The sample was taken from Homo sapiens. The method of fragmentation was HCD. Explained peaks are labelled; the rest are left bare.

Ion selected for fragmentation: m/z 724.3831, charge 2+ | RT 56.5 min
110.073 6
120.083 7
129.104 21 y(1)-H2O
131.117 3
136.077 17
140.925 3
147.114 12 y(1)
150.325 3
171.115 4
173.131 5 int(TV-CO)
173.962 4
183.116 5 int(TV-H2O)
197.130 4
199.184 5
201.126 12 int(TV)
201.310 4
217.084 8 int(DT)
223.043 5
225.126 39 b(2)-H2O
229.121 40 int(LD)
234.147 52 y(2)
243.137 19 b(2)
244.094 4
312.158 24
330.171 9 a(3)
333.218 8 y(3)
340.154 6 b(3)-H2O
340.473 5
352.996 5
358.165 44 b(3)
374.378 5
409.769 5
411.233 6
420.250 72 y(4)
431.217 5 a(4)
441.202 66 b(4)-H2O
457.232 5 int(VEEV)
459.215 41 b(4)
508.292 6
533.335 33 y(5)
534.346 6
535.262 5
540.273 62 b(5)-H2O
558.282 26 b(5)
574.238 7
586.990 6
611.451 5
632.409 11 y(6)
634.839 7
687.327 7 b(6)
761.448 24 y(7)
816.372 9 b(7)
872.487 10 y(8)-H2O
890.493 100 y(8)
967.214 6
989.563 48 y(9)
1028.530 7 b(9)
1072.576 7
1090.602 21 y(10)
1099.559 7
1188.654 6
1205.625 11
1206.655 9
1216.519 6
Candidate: [+42.0106]-SLDTVEEVLSVSK
How sure: very strong
Lower-ranked matches: none found
PTMs: acetylation on the N-terminus | Elemental formula: C62H106N14O25 | Calculated mass: 1446.7454 Da | Error: +4.3 ppm | Bond coverage: 11 of 12 | Source protein: Kelch-like protein 14 (KLHL14, Q9P2G3) | Taxon: Homo sapiens | Residues whose order the peaks leave open: S1-L2